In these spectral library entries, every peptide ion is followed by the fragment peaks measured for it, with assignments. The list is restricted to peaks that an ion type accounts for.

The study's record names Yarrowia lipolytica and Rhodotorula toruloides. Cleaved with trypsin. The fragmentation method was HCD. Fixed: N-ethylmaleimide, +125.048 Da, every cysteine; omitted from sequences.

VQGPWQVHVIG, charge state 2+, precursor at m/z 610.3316
moz 110.07 I 110 id immonium H
moz 211.11 I 299 id b(2)-NH3
moz 228.13 I 598 id b(2)
moz 285.15 I 206 id b(3)
moz 425.25 I 197 id y(4)
moz 466.74 I 191 id b(8)++
moz 496.77 I 180 id y(9)++
moz 560.80 I 140 id y(10)++
moz 747.39 I 103 id internal-PWQVHV
moz 935.50 I 193 id y(8)
moz 992.53 I 999 id y(9)
Estimated confidence: 99%

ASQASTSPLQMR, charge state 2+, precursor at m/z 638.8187
moz 175.12 I 668 id y(1)
moz 629.81 I 729 id prec-H2O++
moz 644.36 I 291 id y(5)
moz 731.39 I 475 id y(6)
moz 832.43 I 451 id y(7)
moz 919.47 I 999 id y(8)
moz 990.49 I 764 id y(9)
Estimated confidence: 99%